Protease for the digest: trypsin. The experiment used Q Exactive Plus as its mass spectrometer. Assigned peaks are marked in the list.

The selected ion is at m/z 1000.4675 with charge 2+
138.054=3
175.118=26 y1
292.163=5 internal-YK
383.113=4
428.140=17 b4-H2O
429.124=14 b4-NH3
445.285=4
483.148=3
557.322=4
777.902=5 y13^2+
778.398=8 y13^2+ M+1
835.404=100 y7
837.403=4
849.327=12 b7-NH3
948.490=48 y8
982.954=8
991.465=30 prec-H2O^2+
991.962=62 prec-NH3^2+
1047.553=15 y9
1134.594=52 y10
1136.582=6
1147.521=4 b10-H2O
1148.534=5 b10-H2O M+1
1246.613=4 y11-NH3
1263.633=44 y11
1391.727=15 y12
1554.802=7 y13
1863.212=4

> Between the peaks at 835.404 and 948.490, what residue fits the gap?
A gap of 113.086 fits leucine or isoleucine (L/I), residue mass 113.084.

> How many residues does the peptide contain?
Peptide length = 17 residues.

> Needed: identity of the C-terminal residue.
Arginine, R.

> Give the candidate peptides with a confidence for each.
  QSDDYKESVLPSSC(+57.02)TKR | high

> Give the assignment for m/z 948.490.
m/z 948.490 is due to y8, that is, the last 8 residues (LPSSCTKR), charge 1+.

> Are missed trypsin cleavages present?
Missed cleavage count: 2; located after K6 and K16.